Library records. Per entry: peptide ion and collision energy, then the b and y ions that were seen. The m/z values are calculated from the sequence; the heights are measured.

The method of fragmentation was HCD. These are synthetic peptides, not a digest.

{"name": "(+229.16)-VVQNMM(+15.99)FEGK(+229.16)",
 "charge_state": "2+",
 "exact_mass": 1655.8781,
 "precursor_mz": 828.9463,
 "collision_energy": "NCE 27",
 "mz_values": [329.239,428.307,433.297,556.366,562.340,670.409,709.408,801.449,1328.654],
 "intensity_values": [1.00,0.80,0.80,0.40,0.20,0.20,0.40,0.40,0.20],
 "label": ["b(1)","b(2)","y(2)","b(3)","y(3)","b(4)","y(4)","b(5)","y(9)"]}

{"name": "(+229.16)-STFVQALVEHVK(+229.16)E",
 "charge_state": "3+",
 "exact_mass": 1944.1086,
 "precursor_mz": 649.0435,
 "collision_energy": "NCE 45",
 "mz_values": [317.202,371.226,418.250,505.318,565.318,604.387,664.387,741.446,764.440,792.445,863.482,870.488,969.557,976.567,1075.635],
 "intensity_values": [0.08,0.08,0.28,0.63,1.00,0.38,0.67,0.17,0.06,0.51,0.38,0.09,0.03,0.09,0.03],
 "label": ["b(1)","y(4)^2","b(2)","y(2)","b(3)","y(3)","b(4)","y(4)","y(11)^2","b(5)","b(6)","y(5)","y(6)","b(7)","b(8)"]}

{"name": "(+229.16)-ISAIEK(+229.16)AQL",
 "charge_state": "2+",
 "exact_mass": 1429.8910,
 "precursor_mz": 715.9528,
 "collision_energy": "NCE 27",
 "mz_values": [260.160,343.254,430.286,501.323,550.858,586.376,614.407,650.405,688.456,743.450,817.498,930.582,1001.619,1088.651],
 "intensity_values": [0.05,0.68,0.15,0.16,0.35,0.46,0.18,1.00,0.28,0.20,0.16,0.10,0.08,0.36],
 "label": ["y(2)","b(1)","b(2)","b(3)","b(6)^2","b(7)^2","b(4)","b(8)^2","y(4)","b(5)","y(5)","y(6)","y(7)","y(8)"]}

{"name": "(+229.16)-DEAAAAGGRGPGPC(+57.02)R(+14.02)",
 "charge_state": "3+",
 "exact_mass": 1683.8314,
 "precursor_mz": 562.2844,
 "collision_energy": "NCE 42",
 "mz_values": [189.135,300.650,345.197,474.240,499.751,503.239,514.770,535.270,545.277,600.292,606.307,616.314,620.318,657.314,670.828,687.351,758.388,815.410,872.431,1069.532],
 "intensity_values": [0.56,0.12,0.28,0.32,0.06,0.20,0.07,0.05,0.51,0.30,0.17,1.00,0.15,0.37,0.25,0.55,0.27,0.12,0.09,0.07],
 "label": ["y(1)","y(5)^2","b(1)","b(2)","y(10)^2","y(4)","b(9)^2","y(11)^2","b(3)","y(5)","y(13)^2","b(4)","b(12)^2","y(6)","y(14)^2","b(5)","b(6)","b(7)","b(8)","y(11)"]}

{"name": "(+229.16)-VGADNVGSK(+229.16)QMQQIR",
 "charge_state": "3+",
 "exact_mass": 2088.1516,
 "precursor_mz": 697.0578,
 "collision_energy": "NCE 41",
 "mz_values": [175.119,288.203,329.239,386.260,416.262,457.297,544.320,572.324,624.358,643.877,652.869,675.361,686.367,702.403,707.906,759.425,773.427,785.435,803.419,816.938,837.456,842.457,852.457,880.967,901.485,929.489,958.027,1304.731],
 "intensity_values": [1.00,0.12,0.45,0.21,0.10,0.19,0.13,0.75,0.08,0.25,0.17,0.17,0.57,0.09,0.26,0.40,0.13,0.16,0.13,0.05,0.16,0.10,0.05,0.20,0.09,0.07,0.14,0.10],
 "label": ["y(1)","y(2)","b(1)","b(2)","y(3)","b(3)","y(4)","b(4)","y(8)^2","b(9)^2","y(9)^2","y(5)","b(5)","y(10)^2","b(10)^2","y(11)^2","b(11)^2","b(6)","y(6)","y(12)^2","b(12)^2","b(7)","y(13)^2","y(14)^2","b(13)^2","b(8)","b(14)^2","y(9)"]}

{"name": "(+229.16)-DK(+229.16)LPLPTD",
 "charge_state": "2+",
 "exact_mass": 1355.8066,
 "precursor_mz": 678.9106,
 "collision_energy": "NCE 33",
 "mz_values": [235.092,332.145,345.197,445.229,456.800,513.342,542.282,561.868,612.392,655.366,702.455,815.539,912.592,1012.624,1025.676],
 "intensity_values": [0.05,0.46,0.12,0.01,0.14,1.00,0.04,0.05,0.19,0.01,0.05,0.12,0.02,0.05,0.20],
 "label": ["y(2)","y(3)","b(1)","y(4)","b(4)^2","b(5)^2","y(5)","b(6)^2","b(7)^2","y(6)","b(2)","b(3)","b(4)","y(7)","b(5)"]}

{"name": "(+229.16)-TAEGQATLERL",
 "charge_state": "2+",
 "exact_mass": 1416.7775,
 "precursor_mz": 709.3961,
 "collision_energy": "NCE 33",
 "mz_values": [288.203,331.218,402.255,417.246,530.330,531.298,588.319,643.849,702.414,716.378,787.415,887.495,888.462,1001.547,1016.537,1087.574,1130.589],
 "intensity_values": [0.70,0.60,0.35,0.10,0.10,0.70,0.15,1.00,0.20,0.40,0.40,0.45,0.55,0.15,0.20,0.30,0.25],
 "label": ["y(2)","b(1)","b(2)","y(3)","y(4)","b(3)","b(4)","b(10)^2","y(6)","b(5)","b(6)","y(8)","b(7)","b(8)","y(9)","y(10)","b(9)"]}

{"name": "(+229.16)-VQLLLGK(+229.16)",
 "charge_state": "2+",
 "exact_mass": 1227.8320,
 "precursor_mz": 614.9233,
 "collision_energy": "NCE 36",
 "mz_values": [329.239,330.236,376.276,433.297,457.297,546.381,570.381,659.465,683.465,772.549,796.549,853.571,900.608],
 "intensity_values": [0.95,0.05,0.27,1.00,0.92,0.89,0.77,0.66,0.81,0.39,0.41,0.12,0.56],
 "label": ["b(1)","y(4)^2","y(1)","y(2)","b(2)","y(3)","b(3)","y(4)","b(4)","y(5)","b(5)","b(6)","y(6)"]}

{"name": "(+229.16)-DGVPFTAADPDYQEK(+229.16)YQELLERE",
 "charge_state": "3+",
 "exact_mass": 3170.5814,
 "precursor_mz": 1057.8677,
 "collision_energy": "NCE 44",
 "mz_values": [148.060,304.162,345.197,402.219,433.204,501.287,546.288,598.340,659.372,718.901,745.408,788.415,846.456,847.452,916.473,917.493,928.983,988.530,1035.023,1079.537,1103.557,1436.795,1565.837],
 "intensity_values": [0.01,0.14,0.45,1.00,0.03,0.78,0.04,0.06,0.11,0.01,0.11,0.04,0.05,0.02,0.03,0.04,0.03,0.01,0.02,0.05,0.04,0.02,0.01],
 "label": ["y(1)","y(2)","b(1)","b(2)","y(3)","b(3)","y(4)","b(4)","y(5)","y(9)^2","b(5)","y(6)","b(6)","y(11)^2","y(7)","b(7)","y(12)^2","b(8)","y(14)^2","y(8)","b(9)","y(9)","y(10)"]}

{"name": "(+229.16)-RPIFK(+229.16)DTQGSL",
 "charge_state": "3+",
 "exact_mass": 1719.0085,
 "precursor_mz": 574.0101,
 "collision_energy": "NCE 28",
 "mz_values": [132.102,193.639,219.134,276.155,298.708,372.242,386.271,505.262,550.871,608.384,658.908,667.880,722.937,751.448,794.964],
 "intensity_values": [0.14,0.05,0.12,0.05,0.02,0.02,0.04,0.23,0.04,1.00,0.04,0.02,0.11,0.11,0.07],
 "label": ["y(1)","b(1)^2","y(2)","y(3)","b(3)^2","b(4)^2","b(1)","y(5)","b(5)^2","b(6)^2","b(7)^2","y(10)^2","b(8)^2","b(9)^2","b(10)^2"]}